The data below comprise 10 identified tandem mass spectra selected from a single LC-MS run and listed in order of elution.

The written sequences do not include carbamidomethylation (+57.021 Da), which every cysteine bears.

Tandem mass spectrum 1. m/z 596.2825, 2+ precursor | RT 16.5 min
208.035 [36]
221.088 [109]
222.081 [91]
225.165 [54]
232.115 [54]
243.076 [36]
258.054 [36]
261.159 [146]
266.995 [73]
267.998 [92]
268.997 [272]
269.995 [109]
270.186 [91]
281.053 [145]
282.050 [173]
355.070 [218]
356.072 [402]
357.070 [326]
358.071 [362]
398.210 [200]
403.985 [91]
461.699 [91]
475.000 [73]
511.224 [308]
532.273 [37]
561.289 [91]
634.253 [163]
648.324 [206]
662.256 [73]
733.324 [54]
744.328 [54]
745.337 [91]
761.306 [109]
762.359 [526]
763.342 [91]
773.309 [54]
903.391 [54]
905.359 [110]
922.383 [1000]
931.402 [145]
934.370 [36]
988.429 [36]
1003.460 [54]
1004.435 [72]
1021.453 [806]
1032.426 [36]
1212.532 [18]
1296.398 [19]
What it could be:
1) AVVCNSYHGGK, probability 99%
Assigned peaks:
- 261.159: y3
- 398.210: y4
- 561.289: y5
- 762.359: y7
- 922.383: y8
- 461.699: y8 2+
- 1021.453: y9
- 511.224: y9 2+
- 270.186: b3
- 931.402: b8
- 988.429: b9
- 744.328: y7-H2O
- 745.337: y7-NH3
- 905.359: y8-NH3
- 1003.460: y9-H2O
- 1004.435: y9-NH3

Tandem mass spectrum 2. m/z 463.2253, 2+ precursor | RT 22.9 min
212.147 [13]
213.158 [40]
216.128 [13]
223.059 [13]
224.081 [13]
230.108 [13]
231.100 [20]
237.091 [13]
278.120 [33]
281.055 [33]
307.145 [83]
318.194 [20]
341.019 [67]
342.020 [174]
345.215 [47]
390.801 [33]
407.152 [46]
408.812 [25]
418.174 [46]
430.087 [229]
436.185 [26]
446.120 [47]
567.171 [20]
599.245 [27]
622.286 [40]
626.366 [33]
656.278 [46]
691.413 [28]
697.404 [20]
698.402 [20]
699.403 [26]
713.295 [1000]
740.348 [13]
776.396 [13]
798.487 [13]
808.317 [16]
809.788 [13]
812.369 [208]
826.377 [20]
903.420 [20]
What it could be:
1) IVGGYECK, probability 99%
Assigned peaks:
- 307.145: y2
- 436.185: y3
- 599.245: y4
- 656.278: y5
- 713.295: y6
- 812.369: y7
- 213.158: b2
- 418.174: y3-H2O

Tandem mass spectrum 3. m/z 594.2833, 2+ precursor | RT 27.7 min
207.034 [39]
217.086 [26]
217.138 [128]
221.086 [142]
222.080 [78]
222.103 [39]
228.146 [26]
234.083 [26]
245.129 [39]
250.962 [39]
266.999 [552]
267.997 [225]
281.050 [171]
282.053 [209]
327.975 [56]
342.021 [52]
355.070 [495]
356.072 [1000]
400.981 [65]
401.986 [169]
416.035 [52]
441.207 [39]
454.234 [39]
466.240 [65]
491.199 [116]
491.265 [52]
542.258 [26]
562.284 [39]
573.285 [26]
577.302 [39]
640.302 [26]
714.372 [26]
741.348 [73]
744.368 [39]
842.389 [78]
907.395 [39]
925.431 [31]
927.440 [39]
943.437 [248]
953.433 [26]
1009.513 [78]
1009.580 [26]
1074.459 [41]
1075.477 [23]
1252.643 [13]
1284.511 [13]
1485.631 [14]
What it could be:
1) LMTTTENYSK, probability 90%
Assigned peaks:
- 640.302: y5
- 741.348: y6
- 842.389: y7
- 943.437: y8
- 1074.459: y9
- 245.129: b2
- 925.431: y8-H2O
- 217.138: a2

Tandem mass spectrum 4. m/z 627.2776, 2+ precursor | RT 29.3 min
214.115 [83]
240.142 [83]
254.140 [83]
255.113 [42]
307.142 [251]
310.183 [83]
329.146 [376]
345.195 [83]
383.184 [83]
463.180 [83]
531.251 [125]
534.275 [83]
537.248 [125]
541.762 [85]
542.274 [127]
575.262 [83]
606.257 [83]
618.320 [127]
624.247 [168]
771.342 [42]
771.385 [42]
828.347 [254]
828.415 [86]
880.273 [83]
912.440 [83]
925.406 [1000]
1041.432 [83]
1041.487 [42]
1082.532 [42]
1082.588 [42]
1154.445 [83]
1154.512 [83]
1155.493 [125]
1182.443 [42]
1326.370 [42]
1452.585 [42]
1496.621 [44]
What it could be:
1) VNDPGFSTECK, probability 99%
Assigned peaks:
- 307.142: y2
- 771.342: y6
- 828.347: y7
- 925.406: y8
- 214.115: b2
- 329.146: b3
- 606.257: y5-H2O

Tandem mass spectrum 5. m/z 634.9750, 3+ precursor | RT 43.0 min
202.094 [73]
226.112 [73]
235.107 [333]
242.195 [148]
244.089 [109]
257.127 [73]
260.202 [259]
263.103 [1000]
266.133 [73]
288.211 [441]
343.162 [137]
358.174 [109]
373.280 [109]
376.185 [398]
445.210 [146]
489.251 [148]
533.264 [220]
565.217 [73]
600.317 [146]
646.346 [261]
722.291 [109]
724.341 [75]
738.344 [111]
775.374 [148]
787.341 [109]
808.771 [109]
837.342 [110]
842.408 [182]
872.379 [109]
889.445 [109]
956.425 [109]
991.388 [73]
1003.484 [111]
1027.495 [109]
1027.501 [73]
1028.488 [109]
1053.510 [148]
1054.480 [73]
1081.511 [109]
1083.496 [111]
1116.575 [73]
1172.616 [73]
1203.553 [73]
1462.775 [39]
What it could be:
1) STQQVDQLNNELQTER, probability 90%
Assigned peaks:
- 533.264: y4
- 646.346: y5
- 889.445: y7
- 1003.484: y8
- 1116.575: y9
- 445.210: b4

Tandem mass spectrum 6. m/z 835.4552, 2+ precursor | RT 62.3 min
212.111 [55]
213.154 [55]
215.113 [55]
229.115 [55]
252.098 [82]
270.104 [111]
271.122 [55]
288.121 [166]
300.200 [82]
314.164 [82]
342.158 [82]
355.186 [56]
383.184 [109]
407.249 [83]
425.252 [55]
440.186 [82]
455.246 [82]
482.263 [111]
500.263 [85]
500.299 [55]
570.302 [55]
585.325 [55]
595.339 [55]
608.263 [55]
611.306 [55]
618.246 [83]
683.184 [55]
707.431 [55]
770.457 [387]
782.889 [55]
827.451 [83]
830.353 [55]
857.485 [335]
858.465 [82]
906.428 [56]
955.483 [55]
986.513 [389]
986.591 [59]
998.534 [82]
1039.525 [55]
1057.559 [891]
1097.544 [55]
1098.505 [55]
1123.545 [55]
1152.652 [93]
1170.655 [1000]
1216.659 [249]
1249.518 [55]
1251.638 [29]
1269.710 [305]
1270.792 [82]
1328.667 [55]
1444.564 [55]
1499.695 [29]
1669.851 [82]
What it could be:
1) EASLVIAESPSGLQLR, probability 90%
Assigned peaks:
- 770.457: y7
- 857.485: y8
- 986.513: y9
- 1057.559: y10
- 1170.655: y11
- 1269.710: y12
- 288.121: b3
- 500.263: b5
- 1152.652: y11-H2O
- 270.104: b3-H2O
- 482.263: b5-H2O
- 595.339: b6-H2O
- 1123.545: b12-H2O

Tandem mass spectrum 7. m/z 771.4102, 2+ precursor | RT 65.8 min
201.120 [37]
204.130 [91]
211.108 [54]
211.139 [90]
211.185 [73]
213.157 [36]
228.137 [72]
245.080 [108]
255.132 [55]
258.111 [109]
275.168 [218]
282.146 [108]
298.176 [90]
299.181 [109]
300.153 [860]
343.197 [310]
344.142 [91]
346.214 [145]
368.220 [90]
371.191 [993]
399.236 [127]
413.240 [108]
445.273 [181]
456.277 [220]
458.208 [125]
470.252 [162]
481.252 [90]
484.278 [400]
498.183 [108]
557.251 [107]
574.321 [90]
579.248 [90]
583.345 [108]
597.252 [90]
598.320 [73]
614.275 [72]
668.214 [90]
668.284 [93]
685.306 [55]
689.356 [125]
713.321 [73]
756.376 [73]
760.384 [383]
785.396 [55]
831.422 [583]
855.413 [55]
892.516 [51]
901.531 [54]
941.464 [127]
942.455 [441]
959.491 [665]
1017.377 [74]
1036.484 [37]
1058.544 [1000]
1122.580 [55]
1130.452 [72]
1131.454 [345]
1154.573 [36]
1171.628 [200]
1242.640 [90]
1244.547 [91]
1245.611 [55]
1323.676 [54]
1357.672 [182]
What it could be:
1) LADAIVQAADEVAAGK, probability 99%
Assigned peaks:
- 204.130: y2
- 275.168: y3
- 346.214: y4
- 445.273: y5
- 574.321: y6
- 689.356: y7
- 760.384: y8
- 831.422: y9
- 959.491: y10
- 1058.544: y11
- 1171.628: y12
- 1357.672: y14
- 300.153: b3
- 371.191: b4
- 484.278: b5
- 583.345: b6
- 941.464: y10-H2O
- 942.455: y10-NH3
- 282.146: b3-H2O
- 343.197: a4
- 344.142: int(DEV)

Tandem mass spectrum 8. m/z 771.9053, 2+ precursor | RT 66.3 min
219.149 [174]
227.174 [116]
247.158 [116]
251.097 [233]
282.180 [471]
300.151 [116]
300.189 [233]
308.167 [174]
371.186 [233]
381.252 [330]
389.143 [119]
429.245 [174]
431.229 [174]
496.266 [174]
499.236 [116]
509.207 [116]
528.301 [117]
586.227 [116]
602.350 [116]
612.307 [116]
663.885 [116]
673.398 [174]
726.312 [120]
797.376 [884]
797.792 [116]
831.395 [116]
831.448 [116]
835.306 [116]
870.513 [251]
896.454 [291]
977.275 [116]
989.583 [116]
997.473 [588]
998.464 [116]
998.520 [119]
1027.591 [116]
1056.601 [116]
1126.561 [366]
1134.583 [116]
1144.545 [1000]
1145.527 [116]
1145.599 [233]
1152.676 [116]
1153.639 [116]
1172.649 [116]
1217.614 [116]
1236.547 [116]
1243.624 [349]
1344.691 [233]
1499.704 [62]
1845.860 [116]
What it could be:
1) VVTVFTVADDYSVK, probability 90%
Assigned peaks:
- 797.376: y7
- 896.454: y8
- 997.473: y9
- 499.236: y9 2+
- 1144.545: y10
- 1243.624: y11
- 1344.691: y12
- 300.189: b3
- 1126.561: y10-H2O
- 282.180: b3-H2O
- 381.252: b4-H2O

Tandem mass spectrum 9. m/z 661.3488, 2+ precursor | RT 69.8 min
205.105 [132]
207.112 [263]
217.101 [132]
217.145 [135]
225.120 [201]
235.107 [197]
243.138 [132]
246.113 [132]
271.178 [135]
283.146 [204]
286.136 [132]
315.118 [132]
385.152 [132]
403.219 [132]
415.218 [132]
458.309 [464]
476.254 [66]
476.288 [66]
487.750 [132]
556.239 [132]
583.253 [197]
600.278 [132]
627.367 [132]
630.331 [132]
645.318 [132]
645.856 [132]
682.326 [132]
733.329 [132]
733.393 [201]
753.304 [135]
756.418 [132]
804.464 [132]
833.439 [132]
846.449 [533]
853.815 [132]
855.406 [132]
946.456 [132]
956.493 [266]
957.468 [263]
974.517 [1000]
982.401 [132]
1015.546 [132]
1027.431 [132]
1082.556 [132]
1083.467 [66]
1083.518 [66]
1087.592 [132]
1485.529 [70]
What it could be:
1) FSIQICDGLLR, probability 90%
Assigned peaks:
- 458.309: y4
- 846.449: y7
- 974.517: y8
- 487.750: y8 2+
- 1087.592: y9
- 235.107: b2
- 476.254: b4
- 271.178: y2-NH3
- 415.218: y7-NH3 2+
- 956.493: y8-H2O
- 957.468: y8-NH3
- 217.101: b2-H2O
- 207.112: a2

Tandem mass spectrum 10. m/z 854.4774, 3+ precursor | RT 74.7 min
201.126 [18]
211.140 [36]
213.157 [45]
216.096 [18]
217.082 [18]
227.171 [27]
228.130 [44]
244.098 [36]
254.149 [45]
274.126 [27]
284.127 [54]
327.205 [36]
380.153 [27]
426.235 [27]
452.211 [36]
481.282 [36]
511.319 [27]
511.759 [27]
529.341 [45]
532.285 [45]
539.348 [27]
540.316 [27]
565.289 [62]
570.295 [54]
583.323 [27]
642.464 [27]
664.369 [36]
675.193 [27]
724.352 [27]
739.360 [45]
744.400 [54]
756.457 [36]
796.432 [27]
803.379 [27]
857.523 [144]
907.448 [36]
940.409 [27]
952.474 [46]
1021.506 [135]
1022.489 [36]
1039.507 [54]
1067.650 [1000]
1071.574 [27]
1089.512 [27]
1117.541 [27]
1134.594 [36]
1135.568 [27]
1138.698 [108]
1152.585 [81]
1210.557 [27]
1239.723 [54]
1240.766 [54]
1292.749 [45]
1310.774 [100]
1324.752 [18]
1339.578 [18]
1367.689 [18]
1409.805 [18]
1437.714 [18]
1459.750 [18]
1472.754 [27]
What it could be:
1) IVNENPGEVSLVATAPLTNLALAVR, probability 99%
Assigned peaks:
- 529.341: y5
- 857.523: y8
- 1067.650: y10
- 1138.698: y11
- 1239.723: y12
- 1310.774: y13
- 213.157: b2
- 327.205: b3
- 570.295: b5
- 724.352: b7
- 952.474: b9
- 1039.507: b10
- 1152.585: b11
- 1292.749: y13-H2O
- 1021.506: b10-H2O
- 1022.489: b10-NH3
- 1134.594: b11-H2O
- 1135.568: b11-NH3
- 216.096: int(TN)
- 426.235: int(PLTN)

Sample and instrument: The sample is from Oncorhynchus mykiss. Conditions of this sample: material: posterior intestinal mucosa; treatment: Yersinia ruckeri biotype 1 (CSF007-82) bath exposure; time: 3 days post exposure; extract: FASP tryptic digest. The digesting enzyme was trypsin. Source instrument: TripleTOF 5600.